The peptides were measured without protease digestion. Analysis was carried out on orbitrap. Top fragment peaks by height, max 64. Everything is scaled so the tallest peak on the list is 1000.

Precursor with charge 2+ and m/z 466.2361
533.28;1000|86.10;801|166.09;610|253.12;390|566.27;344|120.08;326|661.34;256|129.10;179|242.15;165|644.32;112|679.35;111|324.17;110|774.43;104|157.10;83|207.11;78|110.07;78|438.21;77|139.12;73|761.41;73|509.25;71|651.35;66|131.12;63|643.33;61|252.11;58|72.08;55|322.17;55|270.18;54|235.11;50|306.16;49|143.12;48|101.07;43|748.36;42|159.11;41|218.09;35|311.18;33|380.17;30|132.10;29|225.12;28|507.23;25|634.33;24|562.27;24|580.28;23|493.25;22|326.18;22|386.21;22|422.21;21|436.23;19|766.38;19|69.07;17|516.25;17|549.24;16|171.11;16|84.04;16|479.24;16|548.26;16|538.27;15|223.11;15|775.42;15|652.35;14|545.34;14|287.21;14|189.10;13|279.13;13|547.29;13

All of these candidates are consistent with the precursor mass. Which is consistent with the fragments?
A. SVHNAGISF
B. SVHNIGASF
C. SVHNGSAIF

A (SVHNAGISF). For the b and y ions, the match counts are 8 for A, 6 for B and 4 for C.

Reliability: 0.99
Matched peaks:
mz,ion
72.08,immonium V
86.10,immonium L/I
110.07,immonium H
120.08,immonium F
143.12,GI-CO internal
159.11,a2
166.09,y1
171.11,GI internal
235.11,y2-H2O
242.15,AGI internal
252.11,HN internal
253.12,y2
306.16,b3-H2O
324.17,b3
380.17,HNAG internal
422.21,VHNA internal
438.21,b4
509.25,b5
538.27,a6
548.26,b6-H2O
549.24,b6-NH3
566.27,b6
651.35,a7
661.34,b7-H2O
679.35,b7
748.36,b8-H2O
766.38,b8
Another precursor seems to contribute: GVIQPGRGF (2+, m/z 465.76): b2 157.10, y2 223.11, b3 270.18, y4 436.23, y5 533.28, y7 774.43